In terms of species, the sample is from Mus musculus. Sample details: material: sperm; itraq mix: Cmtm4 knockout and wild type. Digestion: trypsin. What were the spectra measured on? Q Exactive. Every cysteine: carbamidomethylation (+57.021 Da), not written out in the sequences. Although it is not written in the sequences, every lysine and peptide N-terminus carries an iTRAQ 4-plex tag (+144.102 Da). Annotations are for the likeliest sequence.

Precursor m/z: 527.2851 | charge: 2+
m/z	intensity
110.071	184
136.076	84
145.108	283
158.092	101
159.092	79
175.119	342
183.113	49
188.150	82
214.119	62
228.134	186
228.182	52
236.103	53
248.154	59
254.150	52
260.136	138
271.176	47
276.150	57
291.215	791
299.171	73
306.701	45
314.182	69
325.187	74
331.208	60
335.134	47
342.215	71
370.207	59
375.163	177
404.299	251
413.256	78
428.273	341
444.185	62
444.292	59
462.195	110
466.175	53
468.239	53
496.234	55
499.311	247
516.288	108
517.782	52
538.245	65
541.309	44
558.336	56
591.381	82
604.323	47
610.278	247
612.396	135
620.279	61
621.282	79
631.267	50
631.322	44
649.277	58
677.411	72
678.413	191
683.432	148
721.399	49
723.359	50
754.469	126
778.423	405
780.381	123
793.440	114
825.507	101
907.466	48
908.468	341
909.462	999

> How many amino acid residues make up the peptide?
The peptide is 8 residues long.

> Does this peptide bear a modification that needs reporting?
No, none to report.

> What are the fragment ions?
175.119: y1
331.208: y3
444.292: y4
558.336: y5
721.399: y6
778.423: y7
276.150: b1
496.234: b3
610.278: b4
723.359: b5
780.381: b6
158.092: y1-NH3
314.182: y3-NH3
541.309: y5-NH3
248.154: a1
468.239: a3
335.134: int GYN
136.076: Imm-Y
145.108: cleaved tag

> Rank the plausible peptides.
MGYNIGVR
Probability: 0.99
Competing matches: none